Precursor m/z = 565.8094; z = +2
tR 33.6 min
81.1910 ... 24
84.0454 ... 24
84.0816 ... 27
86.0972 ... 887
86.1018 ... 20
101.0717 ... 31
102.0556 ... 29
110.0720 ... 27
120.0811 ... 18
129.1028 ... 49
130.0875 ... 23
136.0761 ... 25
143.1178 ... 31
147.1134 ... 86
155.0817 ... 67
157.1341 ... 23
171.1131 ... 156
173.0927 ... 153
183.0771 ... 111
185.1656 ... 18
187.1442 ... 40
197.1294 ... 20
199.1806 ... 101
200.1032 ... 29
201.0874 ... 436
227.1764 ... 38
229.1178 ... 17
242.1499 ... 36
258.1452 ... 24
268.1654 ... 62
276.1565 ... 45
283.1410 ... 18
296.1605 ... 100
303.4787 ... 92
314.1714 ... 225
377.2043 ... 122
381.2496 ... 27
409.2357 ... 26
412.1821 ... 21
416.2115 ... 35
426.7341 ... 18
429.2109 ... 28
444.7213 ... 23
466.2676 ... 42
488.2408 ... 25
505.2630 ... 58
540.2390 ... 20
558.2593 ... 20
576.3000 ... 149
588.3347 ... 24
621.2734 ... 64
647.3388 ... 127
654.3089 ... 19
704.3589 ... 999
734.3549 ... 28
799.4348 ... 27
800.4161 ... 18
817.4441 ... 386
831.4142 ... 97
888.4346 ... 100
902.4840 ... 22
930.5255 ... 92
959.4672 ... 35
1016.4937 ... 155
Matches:
- EALLGAAQTEK (0.99)
Molecular formula: C48H83N13O18; Calculated mass: 1129.5979 Da; Explained intensity: 79%; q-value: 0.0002; Protein: Rho GDP-dissociation inhibitor 3 (RhoGDI, Q9VW59); Residues: 48-58; Species: Drosophila melanogaster; Order not shown by the fragments: E1-A2
Peak assignments: 84.0454 = imm(E-H2O); 84.0816 = imm(K-NH3); 86.0972 = imm(L/I); 101.0717 = imm(Q); 102.0556 = a1; 129.1028 = y1-H2O; 130.0875 = y1-NH3; 143.1178 = internal LG-CO; 147.1134 = y1; 171.1131 = internal LG; 173.0927 = a2; 183.0771 = b2-H2O; 199.1806 = internal LL-CO; 200.1032 = internal AQ; 201.0874 = b2; 227.1764 = internal LL; 242.1499 = internal LGA; 258.1452 = y2-H2O; 276.1565 = y2; 296.1605 = b3-H2O; 314.1714 = b3; 377.2043 = y3; 466.2676 = b5-H2O; 488.2408 = y4-NH3; 505.2630 = y4; 576.3000 = y5; 647.3388 = y6; 704.3589 = y7; 799.4348 = y8-H2O; 800.4161 = y8-NH3; 817.4441 = y8; 930.5255 = y9

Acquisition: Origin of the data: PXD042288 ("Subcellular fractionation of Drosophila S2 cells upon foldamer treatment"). Source species: Drosophila melanogaster. The sample: material: cultured cells; medium: Schneider's Drosophila medium; time: 48 h. Cleavage enzyme: trypsin. Instrument: Q Exactive HF, HCD.